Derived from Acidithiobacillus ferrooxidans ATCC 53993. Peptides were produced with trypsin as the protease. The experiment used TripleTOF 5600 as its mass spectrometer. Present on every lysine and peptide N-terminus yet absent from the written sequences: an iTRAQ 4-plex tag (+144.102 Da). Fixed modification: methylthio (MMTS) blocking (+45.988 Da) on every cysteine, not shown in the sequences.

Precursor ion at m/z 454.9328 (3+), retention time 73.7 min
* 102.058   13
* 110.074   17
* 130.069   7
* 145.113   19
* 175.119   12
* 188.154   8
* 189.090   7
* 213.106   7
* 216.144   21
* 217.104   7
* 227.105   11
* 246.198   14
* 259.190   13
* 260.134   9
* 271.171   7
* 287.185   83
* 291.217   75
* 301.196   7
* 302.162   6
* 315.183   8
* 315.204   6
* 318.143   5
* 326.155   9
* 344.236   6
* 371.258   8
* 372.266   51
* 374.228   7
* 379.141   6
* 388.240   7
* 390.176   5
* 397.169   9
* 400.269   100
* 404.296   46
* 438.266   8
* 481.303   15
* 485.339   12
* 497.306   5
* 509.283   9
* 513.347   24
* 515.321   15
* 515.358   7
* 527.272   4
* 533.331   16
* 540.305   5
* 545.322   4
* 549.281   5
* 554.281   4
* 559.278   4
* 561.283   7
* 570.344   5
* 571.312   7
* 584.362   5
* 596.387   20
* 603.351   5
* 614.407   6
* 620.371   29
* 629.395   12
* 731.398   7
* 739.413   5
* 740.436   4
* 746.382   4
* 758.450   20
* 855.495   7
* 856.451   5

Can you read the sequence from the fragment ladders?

Neutral precursor mass: 1361.777 Da, from m/z 454.9328 at charge 3+.

Start at 19.018 (water plus a proton) and follow the y series from the C-terminus:
y1 291.217: +272.199 = K(+144.10)
y2 404.296: +113.079 = L/I
y3 533.331: +129.035 = E
y4 620.371: +87.040 = S
The gap from the last y ion to the whole peptide (MH+) is 742.41, which corresponds to an open gap

b ions: N-terminus first, starting mass one proton (1.007):
b1 216.144: +215.137 = A with the terminal +144.10
b2 287.185: +71.041 = A
b3 400.269: +113.084 = L/I
b4 513.347: +113.078 = L/I
b5 614.407: +101.060 = T

b 614.407 plus y 620.371 differs from the neutral mass plus two protons by 129.01 = E

AAIITESELK matches; calculated mass 1361.801 Da. The mass differences alone cannot distinguish L from I.

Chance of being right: 0.99
Peak identities: y1+ +K (291.217); y2+ +L (404.296); y3+ +E (533.331); y4+ +S (620.371); b1+ +A (216.144); b2+ +A (287.185); b3+ +I (400.269); b4+ +I (513.347); b5+ +T (614.407); y3-H2O+ (515.321); y4-NH3+ (603.351); y5-H2O+ (731.398); b5-H2O+ (596.387); a1+ (188.154); a2+ (259.190); a3+ (372.266)